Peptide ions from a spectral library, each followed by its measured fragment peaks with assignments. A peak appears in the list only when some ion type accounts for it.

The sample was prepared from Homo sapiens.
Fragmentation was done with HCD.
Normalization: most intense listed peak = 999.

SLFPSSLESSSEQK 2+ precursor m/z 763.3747
- 120.082 (476) "imm(F)"
- 147.114 (21) "y(1)"
- 157.098 (48) "PS-CO internal"
- 173.129 (400) "a(2)"
- 185.093 (66) "PS internal"
- 201.124 (458) "b(2)"
- 217.134 (22) "FP-CO internal"
- 245.129 (47) "FP internal"
- 254.114 (50) "PSS-H2O internal"
- 257.162 (16) "y(2)-H2O"
- 258.145 (46) "y(2)-NH3"
- 272.125 (28) "PSS internal"
- 275.174 (70) "y(2)"
- 348.193 (77) "b(3)"
- 385.210 (20) "PSSL internal"
- 386.209 (21) "y(3)-H2O"
- 491.246 (28) "y(4)"
- 514.256 (59) "PSSLE internal"
- 578.279 (72) "y(5)"
- 580.773 (27) "y(11)-H2O++"
- 589.783 (693) "y(11)++"
- 663.317 (282) "y(12)++"
- 665.313 (187) "y(6)"
- 776.341 (17) "y(7)-H2O"
- 794.355 (180) "y(7)"
- 907.441 (111) "y(8)"
- 994.468 (246) "y(9)"
- 1063.502 (22) "y(10)-H2O"
- 1081.506 (317) "y(10)"
- 1160.538 (55) "y(11)-H2O"
- 1161.545 (59) "y(11)-H2O M+1"
- 1178.558 (999) "y(11)"
- 1325.630 (105) "y(12)"
Posterior probability: 0.99

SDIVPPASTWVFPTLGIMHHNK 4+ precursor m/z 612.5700
- 110.072 (80) "imm(H)"
- 120.081 (999) "imm(F)"
- 129.103 (178) "y(1)-H2O"
- 147.113 (72) "y(1)"
- 159.092 (329) "imm(W)"
- 203.067 (90) "b(2)"
- 229.119 (135) "DI internal"
- 261.160 (260) "y(2)"
- 316.151 (463) "b(3)"
- 398.216 (74) "y(3)"
- 415.218 (88) "b(4)"
- 535.275 (64) "y(4)"
- 574.307 (328) "y(10)++"
- 647.836 (74) "y(11)++"
- 680.363 (84) "b(7)"
- 836.427 (295) "y(7)"
- 1050.545 (65) "y(9)"
Posterior probability: 0.99

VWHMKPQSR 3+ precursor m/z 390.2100
- 110.072 (830) "imm(H)"
- 159.092 (201) "imm(W)"
- 175.119 (222) "y(1)"
- 258.161 (162) "a(2)"
- 262.150 (84) "y(2)"
- 269.107 (439) "HM internal"
- 295.157 (202) "y(7)+++"
- 324.148 (99) "WH internal"
- 442.233 (568) "y(7)++"
- 487.263 (999) "y(4)"
- 615.361 (511) "y(5)"
- 746.402 (372) "y(6)"
Posterior probability: 0.90

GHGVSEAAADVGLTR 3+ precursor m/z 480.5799
- 102.056 (51) "imm(E)"
- 110.072 (68) "imm(H)"
- 115.087 (54) "AA-CO internal"
- 143.082 (73) "AA internal"
- 175.119 (91) "y(1)"
- 187.072 (57) "AD internal"
- 187.108 (114) "VS internal"
- 195.088 (53) "b(2)"
- 252.109 (48) "b(3)"
- 258.109 (81) "AAD internal"
- 276.167 (58) "y(2)"
- 319.649 (60) "b(7)++"
- 351.178 (77) "b(4)"
- 355.167 (103) "b(8)++"
- 389.251 (115) "y(3)"
- 446.273 (999) "y(4)"
- 545.341 (374) "y(5)"
- 549.243 (45) "b(6)-H2O"
- 567.253 (137) "b(6)"
- 620.280 (67) "b(7)-H2O"
- 638.290 (422) "b(7)"
- 660.369 (467) "y(6)"
- 691.317 (57) "b(8)-H2O"
- 709.328 (291) "b(8)"
- 731.406 (260) "y(7)"
- 780.364 (65) "b(9)"
- 802.443 (62) "y(8)"
- 895.392 (227) "b(10)"
Posterior probability: 0.99

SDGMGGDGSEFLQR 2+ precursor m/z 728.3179
- 161.075 (38) "GM-CO internal"
- 175.120 (137) "y(1)"
- 189.070 (48) "GM internal"
- 203.067 (114) "b(2)"
- 260.089 (537) "b(3)"
- 303.179 (172) "y(2)"
- 416.263 (130) "y(3)"
- 563.334 (165) "y(4)"
- 627.288 (49) "y(12)++"
- 692.374 (122) "y(5)"
- 779.407 (110) "y(6)"
- 836.429 (431) "y(7)"
- 951.460 (181) "y(8)"
- 1008.480 (337) "y(9)"
- 1047.490 (46) "y(10)-H2O"
- 1065.500 (999) "y(10)"
- 1253.563 (61) "y(12)"
Posterior probability: 0.99

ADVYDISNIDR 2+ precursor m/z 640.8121
- 136.076 (448) "imm(Y)"
- 159.078 (99) "a(2)"
- 175.120 (564) "y(1)"
- 187.072 (224) "b(2)"
- 201.124 (166) "IS internal"
- 229.119 (82) "DI internal"
- 258.146 (150) "a(3)"
- 279.098 (90) "YD internal"
- 286.141 (321) "b(3)"
- 290.147 (102) "y(2)"
- 378.168 (176) "DVY internal"
- 386.206 (407) "y(3)-NH3"
- 517.276 (209) "y(4)"
- 604.309 (996) "y(5)"
- 717.393 (942) "y(6)"
- 832.421 (999) "y(7)"
- 995.484 (731) "y(8)"
Posterior probability: 0.99